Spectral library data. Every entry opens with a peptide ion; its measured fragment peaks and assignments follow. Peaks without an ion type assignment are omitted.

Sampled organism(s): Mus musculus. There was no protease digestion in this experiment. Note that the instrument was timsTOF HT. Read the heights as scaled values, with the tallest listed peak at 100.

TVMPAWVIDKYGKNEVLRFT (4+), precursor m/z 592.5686
355.174	23	int PAW
423.232	45	y3+
454.245	25	int PAWV
532.301	23	y9++
536.318	51	y4+
571.314	20	b10++
623.347	22	y15+++
623.683	29	y15+++ iso1
635.382	21	y5+
677.877	33	y11++
679.371	43	y17+++
723.051	100	y18+++
735.393	87	y12++
782.917	21	y13-H2O++
791.938	40	y13++
841.475	90	y14++
878.474	20	y7+
934.506	91	y15++
970.017	27	y16++
970.527	57	y16++ iso1
1018.554	20	y17++
ID confidence: firm